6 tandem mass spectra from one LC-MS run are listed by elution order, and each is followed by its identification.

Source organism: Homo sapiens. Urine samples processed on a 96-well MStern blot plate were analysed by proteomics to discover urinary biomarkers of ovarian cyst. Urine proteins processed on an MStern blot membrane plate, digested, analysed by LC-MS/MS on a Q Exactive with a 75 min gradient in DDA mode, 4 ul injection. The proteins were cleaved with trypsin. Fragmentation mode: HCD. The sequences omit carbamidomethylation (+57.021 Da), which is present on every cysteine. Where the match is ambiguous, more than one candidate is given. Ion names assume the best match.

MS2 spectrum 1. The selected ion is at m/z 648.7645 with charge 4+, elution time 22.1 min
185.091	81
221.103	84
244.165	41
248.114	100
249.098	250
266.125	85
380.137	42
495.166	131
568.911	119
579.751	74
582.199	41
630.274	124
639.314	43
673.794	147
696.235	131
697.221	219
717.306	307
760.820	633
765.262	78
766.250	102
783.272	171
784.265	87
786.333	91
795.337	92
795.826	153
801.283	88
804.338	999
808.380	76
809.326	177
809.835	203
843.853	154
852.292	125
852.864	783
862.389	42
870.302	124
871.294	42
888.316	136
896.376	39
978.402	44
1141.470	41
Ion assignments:
185.091 → int SP
248.114 → b2-H2O
249.098 → b2-NH3
266.125 → b2
380.137 → b3-NH3
495.166 → b4-NH3
568.911 → y14+++
579.751 → y8++
582.199 → b5-NH3
630.274 → y9++
673.794 → y10++
696.235 → b6-H2O
697.221 → b6-NH3
717.306 → y11++
760.820 → y12++
783.272 → b7-H2O
795.337 → y13-H2O++
795.826 → y13-NH3++
801.283 → b7
804.338 → y13++
843.853 → y14-H2O++
852.864 → y14++
870.302 → b8-H2O
871.294 → b8-NH3
888.316 → b8
896.376 → y15++
978.402 → y7-NH3
1141.470 → y8-NH3
Top candidate: QHMDSDSSPSSSSTYCNQMMRR, probability 90%
Calculated monoisotopic mass: 2591.0257 Da; Stretches of unproven order: Q1-H2, M3-S7, Y15-R22

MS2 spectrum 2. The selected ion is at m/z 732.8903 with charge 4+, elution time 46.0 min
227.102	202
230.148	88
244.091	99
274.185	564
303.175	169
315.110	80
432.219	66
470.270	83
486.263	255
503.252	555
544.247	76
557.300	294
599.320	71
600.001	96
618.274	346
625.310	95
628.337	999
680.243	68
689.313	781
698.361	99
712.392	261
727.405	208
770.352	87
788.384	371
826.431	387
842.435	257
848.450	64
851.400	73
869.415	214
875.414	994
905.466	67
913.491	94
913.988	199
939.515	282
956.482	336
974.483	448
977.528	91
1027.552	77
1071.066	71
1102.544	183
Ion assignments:
244.091 → int EN
303.175 → y2
432.219 → y3
470.270 → b4
503.252 → y4
599.320 → y11-H2O++
618.274 → y5
689.313 → y6
712.392 → b6
788.384 → y7
826.431 → b7
848.450 → b14-NH3++
875.414 → y8
913.491 → b15++
913.988 → b15++ isotope
939.515 → b8
956.482 → y9-H2O
974.483 → y9
977.528 → b16++
1102.544 → y10
Top candidate: LRAEIENIKKQCQTLQVSVADAEQR as its M+1 isotope, probability 85%
Calculated monoisotopic mass: 2926.5295 Da; Stretches of unproven order: L1-E4, I5-E6, K9-L15, Q24-R25

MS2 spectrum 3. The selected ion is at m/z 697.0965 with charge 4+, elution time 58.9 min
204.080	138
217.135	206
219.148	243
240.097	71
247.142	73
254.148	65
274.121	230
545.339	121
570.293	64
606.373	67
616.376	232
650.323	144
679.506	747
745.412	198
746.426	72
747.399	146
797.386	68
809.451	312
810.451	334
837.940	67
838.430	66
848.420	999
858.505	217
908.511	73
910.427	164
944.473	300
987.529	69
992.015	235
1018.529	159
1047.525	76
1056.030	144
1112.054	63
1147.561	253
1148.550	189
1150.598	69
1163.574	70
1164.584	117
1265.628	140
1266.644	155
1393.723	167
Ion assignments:
274.121 → b2
545.339 → y4
616.376 → y5
745.412 → y6
837.940 → y14-NH3++
858.505 → y7
987.529 → y8
992.015 → y16++
1047.525 → y17-NH3++
1056.030 → y17++
1150.598 → y9
1163.574 → y19++
1265.628 → y10
1393.723 → y11
Top candidate: ICANSQQYQQAVKDYELEAEKLR as its M+1 isotope, probability 90%
Calculated monoisotopic mass: 2783.3548 Da; Stretches of unproven order: I1-C2, A3-N4, S5-Q6, Y8-V12, E20-R23

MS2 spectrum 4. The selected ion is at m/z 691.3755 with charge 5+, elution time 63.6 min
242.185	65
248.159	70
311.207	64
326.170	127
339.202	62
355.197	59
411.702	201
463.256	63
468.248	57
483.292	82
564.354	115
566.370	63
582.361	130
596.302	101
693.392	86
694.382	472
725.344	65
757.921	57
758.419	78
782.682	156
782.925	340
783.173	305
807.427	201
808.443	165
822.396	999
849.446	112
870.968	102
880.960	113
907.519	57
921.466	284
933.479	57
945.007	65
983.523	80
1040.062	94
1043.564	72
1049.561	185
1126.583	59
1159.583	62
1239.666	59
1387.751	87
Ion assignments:
242.185 → int IK
248.159 → y2
326.170 → b3
339.202 → int PGAI
355.197 → int PGSI
411.702 → y7++
463.256 → y13+++
468.248 → y4
483.292 → int PGSIK
582.361 → int PGSIKV
596.302 → y5
694.382 → y13++
725.344 → y6
782.925 → b15++
807.427 → y15++
822.396 → y7
849.446 → y23+++
880.960 → y16++
907.519 → b9
921.466 → y8
945.007 → y17++
1049.561 → y9
1387.751 → y13
Top candidate: VPEPGSIKVPDQGFIKFPEPGAIKVPEQGYTK, probability 90%
Calculated monoisotopic mass: 3451.8391 Da; Stretches of unproven order: V1-E3, P4-V9, P10-I15, P18-E19, P20-I23, G29-Y30, T31-K32

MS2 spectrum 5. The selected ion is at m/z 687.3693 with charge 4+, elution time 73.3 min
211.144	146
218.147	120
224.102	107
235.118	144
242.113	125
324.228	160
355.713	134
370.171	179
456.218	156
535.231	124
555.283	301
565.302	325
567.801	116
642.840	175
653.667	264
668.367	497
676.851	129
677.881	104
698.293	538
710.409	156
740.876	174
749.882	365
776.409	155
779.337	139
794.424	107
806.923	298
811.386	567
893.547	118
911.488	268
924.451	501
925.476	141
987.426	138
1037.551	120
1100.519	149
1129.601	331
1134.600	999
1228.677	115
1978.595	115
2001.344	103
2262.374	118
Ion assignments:
211.144 → int LP
218.147 → y2
224.102 → int PGS-H2O
242.113 → int PGS
324.228 → int LPI
370.171 → int PGSQ
456.218 → b4
535.231 → y5
555.283 → b5
565.302 → b10++
567.801 → y10++
668.367 → b6
676.851 → b13-H2O++
698.293 → y6
740.876 → b14-H2O++
749.882 → b14++
811.386 → y7
911.488 → b8
924.451 → y8
1037.551 → y9
1129.601 → b10
1134.600 → y10
Top candidate: RSPDVLKDFAPGSQLPILLYDSDAK as its M+1 isotope, probability 90%
Calculated monoisotopic mass: 2744.4385 Da; Stretches of unproven order: R1-D4, K7-D8, F9-A10, P11-Q14, D21-D23, A24-K25

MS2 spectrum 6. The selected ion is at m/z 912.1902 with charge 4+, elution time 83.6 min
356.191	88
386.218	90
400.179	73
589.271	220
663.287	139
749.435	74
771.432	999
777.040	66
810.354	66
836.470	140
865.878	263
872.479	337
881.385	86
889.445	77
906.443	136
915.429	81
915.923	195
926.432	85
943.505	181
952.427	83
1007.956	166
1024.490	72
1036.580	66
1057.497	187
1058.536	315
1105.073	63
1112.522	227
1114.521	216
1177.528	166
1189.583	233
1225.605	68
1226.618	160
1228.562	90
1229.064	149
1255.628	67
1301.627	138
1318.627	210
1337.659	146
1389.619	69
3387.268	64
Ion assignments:
386.218 → y7++
771.432 → y7
865.878 → b14++
872.479 → y8
915.429 → b15++
915.923 → b15++ isotope
943.505 → y9
1007.956 → b17++
1057.497 → b18++
1058.536 → y10
1114.521 → b19++
1189.583 → y11
1228.562 → b21++
1229.064 → b21++ isotope
1301.627 → y12-NH3
1318.627 → y12
1389.619 → b11
Top candidate: KNHEEEMKEFSNQVVGQVNVEMDATPGIDLTR as its M+1 isotope, probability 90%
Calculated monoisotopic mass: 3643.7247 Da; Stretches of unproven order: K1-S11, N12-V14, G16-Q17, P26-R32